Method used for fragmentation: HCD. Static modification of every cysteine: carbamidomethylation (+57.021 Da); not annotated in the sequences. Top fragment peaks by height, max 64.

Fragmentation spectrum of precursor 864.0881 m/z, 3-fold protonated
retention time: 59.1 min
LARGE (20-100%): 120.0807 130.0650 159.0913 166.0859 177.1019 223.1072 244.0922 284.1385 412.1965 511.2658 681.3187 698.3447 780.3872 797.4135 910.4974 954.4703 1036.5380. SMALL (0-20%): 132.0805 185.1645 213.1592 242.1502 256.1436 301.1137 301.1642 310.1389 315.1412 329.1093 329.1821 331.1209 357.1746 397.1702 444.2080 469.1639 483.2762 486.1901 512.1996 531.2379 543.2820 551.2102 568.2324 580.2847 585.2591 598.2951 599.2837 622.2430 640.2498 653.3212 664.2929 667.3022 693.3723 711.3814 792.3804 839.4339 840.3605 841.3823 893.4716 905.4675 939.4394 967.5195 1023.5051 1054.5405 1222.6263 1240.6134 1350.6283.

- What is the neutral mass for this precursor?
  It comes to 2589.242 Da, via (m/z − 1.00728) × 3.

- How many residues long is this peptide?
  The peptide is 24 residues long.

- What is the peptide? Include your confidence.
  #1 IVNGENAVLGSWPWQVSLQDSSGF [very strong, 99%]

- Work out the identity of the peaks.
  immonium F: 120.08
immonium W: 159.09
y1: 166.09
a2: 185.16
b2: 213.16
y2: 223.11
int(LQ): 242.15
int(EN): 244.09
int(WP-CO): 256.14
int(WP): 284.14
int(NGE): 301.11
y3: 310.14
int(SLQ): 329.18
int(LQD): 357.17
y4: 397.17
int(PWQ): 412.20
int(SLQD): 444.21
int(PWQV): 511.27
y5: 512.20
int(PWQVS): 598.30
y6-H2O: 622.24
y6: 640.25
b7-NH3: 681.32
b7: 698.34
int(PWQVSL): 711.38
b8-NH3: 780.39
b8: 797.41
b9-NH3: 893.47
b9: 910.50
y9: 939.44
b10: 967.52
b11-H2O: 1036.54
b11: 1054.54
b12-H2O: 1222.63
y12: 1350.63

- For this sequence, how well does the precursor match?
  The theoretical m/z is 864.0906, which gives an error of -2.9 ppm.